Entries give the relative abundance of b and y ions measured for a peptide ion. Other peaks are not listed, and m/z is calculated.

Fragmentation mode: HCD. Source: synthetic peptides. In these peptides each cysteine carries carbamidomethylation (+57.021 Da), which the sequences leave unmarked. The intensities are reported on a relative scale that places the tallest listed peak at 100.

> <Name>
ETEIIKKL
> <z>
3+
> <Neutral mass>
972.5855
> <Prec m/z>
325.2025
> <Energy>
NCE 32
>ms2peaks
132.1019[31.0%] "y1"
231.0975[41.0%] "b2"
251.1916[6.0%] "y4 2+"
260.1969[100.0%] "y2"
360.1401[7.0%] "b3"
388.2918[71.0%] "y3"
421.7527[20.0%] "b7 2+"
501.3759[26.0%] "y4"

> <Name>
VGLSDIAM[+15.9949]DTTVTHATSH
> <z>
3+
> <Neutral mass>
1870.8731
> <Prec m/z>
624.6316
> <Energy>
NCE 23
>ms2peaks
156.0768[11.0%] "y1"
157.0972[10.0%] "b2"
243.1088[4.0%] "y2"
270.1812[15.0%] "b3"
276.6299[2.0%] "y5 2+"
327.1537[3.0%] "y6 2+"
344.1565[3.0%] "y3"
357.2133[7.0%] "b4"
376.6879[2.0%] "y7 2+"
415.1936[3.0%] "y4"
427.2118[2.0%] "y8 2+"
472.2402[10.0%] "b5"
477.7356[5.0%] "y9 2+"
535.2491[7.0%] "y10 2+"
552.2525[7.0%] "y5"
585.3243[6.0%] "b6"
608.7668[18.0%] "y11 2+"
644.2853[69.0%] "y12 2+"
653.3002[12.0%] "y6"
656.3614[2.0%] "b7"
700.8274[27.0%] "y13 2+"
752.3686[5.0%] "y7"
758.3408[43.0%] "y14 2+"
801.8569[100.0%] "y15 2+"
853.4163[4.0%] "y8"
858.3989[17.0%] "y16 2+"
858.9091[37.0%] "b17 2+"
886.9096[50.0%] "y17 2+"
954.4639[4.0%] "y9"
1069.4908[4.0%] "y10"
1216.5262[2.0%] "y11"
1287.5634[2.0%] "y12"

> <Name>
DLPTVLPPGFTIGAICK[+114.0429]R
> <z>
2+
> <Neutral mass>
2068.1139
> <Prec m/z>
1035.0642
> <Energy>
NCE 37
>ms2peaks
175.1190[4.0%] "y1"
229.1183[5.0%] "b2"
326.1711[4.0%] "b3"
417.2568[3.0%] "y2"
427.2187[7.0%] "b4"
526.2871[13.0%] "b5"
577.2875[5.0%] "y3"
639.3712[2.0%] "b6"
667.3559[5.0%] "y11 2+"
690.3716[4.0%] "y4"
715.8823[35.0%] "y12 2+"
761.4087[5.0%] "y5"
818.4301[23.0%] "y6"
931.5142[10.0%] "y7"
1032.5619[12.0%] "y8"
1179.6302[4.0%] "y9"
1236.6517[11.0%] "y10"
1333.7045[23.0%] "y11"
1430.7573[100.0%] "y12"
1543.8413[13.0%] "y13"

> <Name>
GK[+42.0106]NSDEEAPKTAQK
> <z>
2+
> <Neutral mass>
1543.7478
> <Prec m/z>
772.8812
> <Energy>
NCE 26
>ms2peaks
147.1128[15.0%] "y1"
228.1343[65.0%] "b2"
275.1714[10.0%] "y2"
342.1772[26.0%] "b3"
346.2085[18.0%] "y3"
429.2092[15.0%] "b4"
447.2562[19.0%] "y4"
544.2361[17.0%] "b5"
558.7802[3.0%] "y10 2+"
575.3511[2.0%] "y5"
602.2962[7.0%] "y11 2+"
659.3177[71.0%] "y12 2+"
672.4039[100.0%] "y6"
673.2787[9.0%] "b6"
699.8284[3.0%] "b13 2+"
743.4410[54.0%] "y7"
744.3704[7.0%] "y13 2+"
802.3214[14.0%] "b7"
872.4836[31.0%] "y8"
873.3585[25.0%] "b8"
1001.5262[36.0%] "y9"
1098.5062[3.0%] "b10"
1116.5531[25.0%] "y10"
1199.5538[9.0%] "b11"
1203.5852[35.0%] "y11"
1270.5909[12.0%] "b12"
1317.6281[52.0%] "y12"
1398.6495[10.0%] "b13"

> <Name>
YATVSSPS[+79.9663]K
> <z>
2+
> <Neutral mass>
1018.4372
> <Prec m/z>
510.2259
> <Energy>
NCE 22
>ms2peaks
147.1128[5.0%] "y1"
235.1077[92.0%] "b2"
336.1554[26.0%] "b3"
393.1757[8.0%] "y7 2+"
411.1639[7.0%] "y3"
435.2238[7.0%] "b4"
498.1960[10.0%] "y4"
522.2559[4.0%] "b5"
585.2280[45.0%] "y5"
684.2964[31.0%] "y6"
785.3441[100.0%] "y7"
856.3812[15.0%] "y8"

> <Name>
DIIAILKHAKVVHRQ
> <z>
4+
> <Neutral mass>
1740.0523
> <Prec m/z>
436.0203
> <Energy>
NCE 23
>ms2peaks
229.1183[11.0%] "b2"
342.2024[1.0%] "b3"
443.6140[7.0%] "y11 3+"
467.2930[29.0%] "y12 3+"
504.9877[100.0%] "y13 3+"
539.3049[1.0%] "y4"
551.8333[2.0%] "y9 2+"
608.3753[3.0%] "y10 2+"
664.9173[4.0%] "y11 2+"
700.4359[2.0%] "y12 2+"

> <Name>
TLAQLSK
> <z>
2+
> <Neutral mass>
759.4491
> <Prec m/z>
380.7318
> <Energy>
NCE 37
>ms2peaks
147.1128[44.6%] "y1"
215.1390[26.1%] "b2"
234.1448[100.0%] "y2"
347.2289[64.6%] "y3"
475.2875[10.8%] "y4"
546.3246[55.4%] "y5"
659.4086[4.6%] "y6"

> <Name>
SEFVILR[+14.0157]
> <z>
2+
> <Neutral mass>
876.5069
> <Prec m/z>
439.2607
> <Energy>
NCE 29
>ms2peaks
189.1346[19.0%] "y1"
217.0819[60.0%] "b2"
302.2187[15.0%] "y2"
364.1503[12.0%] "b3"
415.3027[60.0%] "y3"
514.3712[52.0%] "y4"
661.4396[100.0%] "y5"

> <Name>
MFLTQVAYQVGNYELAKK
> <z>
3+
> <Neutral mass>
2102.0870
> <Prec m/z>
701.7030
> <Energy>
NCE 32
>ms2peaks
147.1128[52.2%] "y1"
275.2078[28.3%] "y2"
279.1162[100.0%] "b2"
346.2449[19.6%] "y3"
392.2002[21.7%] "b3"
459.3289[19.6%] "y4"
493.2479[10.9%] "b4"
511.2875[6.5%] "y9 2+"
575.3168[8.7%] "y10 2+"
588.3715[8.7%] "y5"
621.3065[6.5%] "b5"
656.8484[13.0%] "y11 2+"
692.3670[30.4%] "y12 2+"
720.3749[8.7%] "b6"
741.9012[17.4%] "y13 2+"
751.4349[13.0%] "y6"
791.4120[13.0%] "b7"
805.9305[8.7%] "y14 2+"
856.4543[28.3%] "y15 2+"
865.4778[17.4%] "y7"
912.9963[21.7%] "y16 2+"
922.4993[89.1%] "y8"
986.5306[10.9%] "y17 2+"
1021.5677[50.0%] "y9"
1149.6262[28.3%] "y10"
1312.6896[32.6%] "y11"
1383.7267[39.1%] "y12"
1482.7952[10.9%] "y13"

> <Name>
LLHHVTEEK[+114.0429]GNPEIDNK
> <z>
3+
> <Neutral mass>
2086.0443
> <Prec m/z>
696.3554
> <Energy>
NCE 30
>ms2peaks
147.1128[14.0%] "y1"
261.1557[44.0%] "y2"
358.1847[24.0%] "y6 2+"
364.2343[24.0%] "b3"
376.1827[22.0%] "y3"
415.7296[6.0%] "b7 2+"
489.2667[17.0%] "y4"
501.2932[13.0%] "b4"
564.7858[7.0%] "y9 2+"
600.3616[22.0%] "b5"
601.3198[11.0%] "b9 2+"
618.3093[9.0%] "y5"
629.8306[14.0%] "b10 2+"
686.8521[19.0%] "b11 2+"
701.4093[9.0%] "b6"
715.3621[100.0%] "y6"
744.3522[6.0%] "y12 2+"
799.8997[7.0%] "b13 2+"
829.4050[11.0%] "y7"
830.4519[15.0%] "b7"
862.4159[17.0%] "y14 2+"
886.4265[49.0%] "y8"
913.9552[8.0%] "b15 2+"
930.9454[12.0%] "y15 2+"
959.4945[24.0%] "b8"
1258.6538[6.0%] "b10"
1372.6968[8.0%] "b11"

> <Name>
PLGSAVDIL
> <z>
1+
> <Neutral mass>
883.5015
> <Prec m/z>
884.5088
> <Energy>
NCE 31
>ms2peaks
211.1441[16.0%] "b2"
268.1656[24.0%] "b3"
355.1976[22.0%] "b4"
426.2347[63.0%] "b5"
525.3031[35.0%] "b6"
640.3301[100.0%] "b7"
753.4141[23.0%] "b8"